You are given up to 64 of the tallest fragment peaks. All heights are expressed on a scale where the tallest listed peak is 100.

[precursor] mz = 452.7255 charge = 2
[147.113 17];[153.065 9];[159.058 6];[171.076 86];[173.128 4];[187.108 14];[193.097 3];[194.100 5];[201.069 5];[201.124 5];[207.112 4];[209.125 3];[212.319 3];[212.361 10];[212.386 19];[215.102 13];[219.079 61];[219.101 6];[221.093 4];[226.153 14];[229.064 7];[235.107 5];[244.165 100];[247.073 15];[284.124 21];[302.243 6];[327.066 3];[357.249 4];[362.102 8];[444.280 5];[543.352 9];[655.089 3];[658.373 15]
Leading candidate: DMDVSLPK - 0.99
PTMs: none
Formula: C38H65N9O14S
Calculated mass: 903.4372 Da
Mass error: -0.8 ppm
Matched intensity: 59%
Bonds covered: 6 of 7
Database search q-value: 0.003
From protein: Neuroblast differentiation-associated protein AHNAK (AHNAK, Q09666)
Neutral mass: 903.436 Da
Residues the ladder does not order: D1-M2
Peak annotations:
y1 147.113
internal-SL-CO 173.128
internal-VS 187.108
internal-SL 201.124
internal-DV 215.102
a2 219.079
y2-H2O 226.153
b2-H2O 229.064
y2 244.165
b2 247.073
y3 357.249
b3 362.102
y4 444.280
y5 543.352
y6 658.373

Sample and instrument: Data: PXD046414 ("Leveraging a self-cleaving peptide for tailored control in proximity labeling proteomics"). Organism(s): Homo sapiens. Recorded for this sample: material: cells; extract: streptavidin pull-down of biotinylated proteins. The protease here was trypsin. Note that the instrument was Q Exactive HF. These are deconvoluted peaks, so an ion of higher charge, the precursor included, can appear at its 1+ m/z.